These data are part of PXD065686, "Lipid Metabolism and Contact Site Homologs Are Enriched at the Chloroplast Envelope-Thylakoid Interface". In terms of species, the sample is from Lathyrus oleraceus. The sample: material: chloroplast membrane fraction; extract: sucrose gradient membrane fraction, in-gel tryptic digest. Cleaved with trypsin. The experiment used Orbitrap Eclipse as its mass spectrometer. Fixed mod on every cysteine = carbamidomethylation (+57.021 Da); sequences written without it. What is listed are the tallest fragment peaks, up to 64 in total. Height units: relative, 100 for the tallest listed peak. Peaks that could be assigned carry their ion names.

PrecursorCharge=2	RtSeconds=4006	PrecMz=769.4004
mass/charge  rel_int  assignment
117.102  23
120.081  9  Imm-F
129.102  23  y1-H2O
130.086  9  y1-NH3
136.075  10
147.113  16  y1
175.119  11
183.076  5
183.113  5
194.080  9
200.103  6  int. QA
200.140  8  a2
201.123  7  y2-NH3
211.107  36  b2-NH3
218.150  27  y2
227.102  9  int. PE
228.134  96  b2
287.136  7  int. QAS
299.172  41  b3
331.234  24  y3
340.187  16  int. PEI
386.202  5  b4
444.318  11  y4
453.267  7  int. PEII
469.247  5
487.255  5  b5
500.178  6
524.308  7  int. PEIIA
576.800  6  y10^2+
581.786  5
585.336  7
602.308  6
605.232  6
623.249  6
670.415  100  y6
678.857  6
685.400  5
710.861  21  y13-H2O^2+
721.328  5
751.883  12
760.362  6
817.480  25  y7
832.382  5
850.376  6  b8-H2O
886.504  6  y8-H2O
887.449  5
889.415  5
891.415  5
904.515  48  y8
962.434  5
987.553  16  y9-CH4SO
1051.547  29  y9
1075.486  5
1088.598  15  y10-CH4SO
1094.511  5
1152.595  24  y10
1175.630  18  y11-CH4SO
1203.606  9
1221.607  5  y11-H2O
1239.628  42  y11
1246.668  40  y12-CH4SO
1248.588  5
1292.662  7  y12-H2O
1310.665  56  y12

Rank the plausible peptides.
VQASTM(ox)SFPEIIAK [99%]

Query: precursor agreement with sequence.
Against the calculated m/z of 769.4002, the error is +0.3 ppm.

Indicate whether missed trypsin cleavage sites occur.
No, none.

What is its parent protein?
EF-hand domain-containing protein (KIW84_065015, A0A9D4WFK9, Pisum sativum), residues 552 to 565.